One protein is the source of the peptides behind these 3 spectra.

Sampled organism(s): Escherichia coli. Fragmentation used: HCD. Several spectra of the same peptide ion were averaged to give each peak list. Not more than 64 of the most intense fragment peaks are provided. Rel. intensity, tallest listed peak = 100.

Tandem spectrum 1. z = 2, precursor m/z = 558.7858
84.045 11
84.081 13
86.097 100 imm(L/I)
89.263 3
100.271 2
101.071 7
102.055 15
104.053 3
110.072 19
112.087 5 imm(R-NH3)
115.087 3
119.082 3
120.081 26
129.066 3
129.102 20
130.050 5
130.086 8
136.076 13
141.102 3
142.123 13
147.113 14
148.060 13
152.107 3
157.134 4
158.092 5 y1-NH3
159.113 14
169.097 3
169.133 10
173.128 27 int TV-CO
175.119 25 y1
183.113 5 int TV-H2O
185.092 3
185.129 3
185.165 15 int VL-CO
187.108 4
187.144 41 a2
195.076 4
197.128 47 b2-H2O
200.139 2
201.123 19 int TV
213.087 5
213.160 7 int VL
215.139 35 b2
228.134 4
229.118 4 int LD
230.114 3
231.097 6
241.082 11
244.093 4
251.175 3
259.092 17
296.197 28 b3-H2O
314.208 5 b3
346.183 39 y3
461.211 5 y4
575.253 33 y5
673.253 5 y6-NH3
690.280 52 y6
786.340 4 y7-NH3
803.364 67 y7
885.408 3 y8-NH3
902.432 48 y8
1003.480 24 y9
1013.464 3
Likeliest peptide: ITVLDNDGNR
Est. probability: 99%
Not ruled out: none close

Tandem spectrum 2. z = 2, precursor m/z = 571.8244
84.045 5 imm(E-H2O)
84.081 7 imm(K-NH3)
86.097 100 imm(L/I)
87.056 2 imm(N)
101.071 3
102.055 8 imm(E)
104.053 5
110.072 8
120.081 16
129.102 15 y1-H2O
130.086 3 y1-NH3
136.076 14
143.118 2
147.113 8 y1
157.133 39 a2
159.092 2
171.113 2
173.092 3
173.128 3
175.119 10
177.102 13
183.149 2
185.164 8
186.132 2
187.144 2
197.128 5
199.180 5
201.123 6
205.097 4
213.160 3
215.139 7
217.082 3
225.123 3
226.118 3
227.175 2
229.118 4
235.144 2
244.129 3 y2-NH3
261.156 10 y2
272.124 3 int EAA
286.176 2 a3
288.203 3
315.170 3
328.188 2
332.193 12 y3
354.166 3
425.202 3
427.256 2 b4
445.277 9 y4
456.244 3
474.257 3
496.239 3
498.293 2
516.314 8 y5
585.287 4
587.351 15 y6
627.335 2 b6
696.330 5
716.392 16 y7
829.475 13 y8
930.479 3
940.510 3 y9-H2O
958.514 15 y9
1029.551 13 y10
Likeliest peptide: IAELEAALANK
Est. probability: 99%
Not ruled out: none close

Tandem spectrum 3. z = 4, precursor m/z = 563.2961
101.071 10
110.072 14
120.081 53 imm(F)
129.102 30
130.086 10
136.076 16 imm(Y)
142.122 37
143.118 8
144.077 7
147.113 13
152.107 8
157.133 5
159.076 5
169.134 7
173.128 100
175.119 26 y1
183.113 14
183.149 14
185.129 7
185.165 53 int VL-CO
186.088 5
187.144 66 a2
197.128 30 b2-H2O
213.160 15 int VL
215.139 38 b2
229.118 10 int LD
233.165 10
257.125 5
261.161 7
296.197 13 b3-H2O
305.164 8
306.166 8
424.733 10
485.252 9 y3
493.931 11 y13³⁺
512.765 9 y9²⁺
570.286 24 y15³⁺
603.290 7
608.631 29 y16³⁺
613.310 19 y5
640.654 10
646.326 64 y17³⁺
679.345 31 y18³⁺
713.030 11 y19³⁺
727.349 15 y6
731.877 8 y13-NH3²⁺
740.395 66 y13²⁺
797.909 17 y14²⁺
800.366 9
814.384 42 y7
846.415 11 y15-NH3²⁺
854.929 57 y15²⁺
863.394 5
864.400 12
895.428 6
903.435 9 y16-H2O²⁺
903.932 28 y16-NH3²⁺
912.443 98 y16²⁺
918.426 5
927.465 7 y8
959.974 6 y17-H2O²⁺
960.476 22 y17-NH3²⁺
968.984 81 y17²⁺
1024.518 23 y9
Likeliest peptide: ITVLDNDGNRKPISNGAFYR
Est. probability: 99%
Not ruled out: none close

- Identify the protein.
  Uncharacterized protein YffS (yffS, P76550).

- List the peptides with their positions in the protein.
  IAELEAALANK (120-130), ITVLDNDGNR (199-208), ITVLDNDGNRKPISNGAFYR (199-218).

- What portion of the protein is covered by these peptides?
  The peptides cover 31 of the 269 residues, i.e. 12%.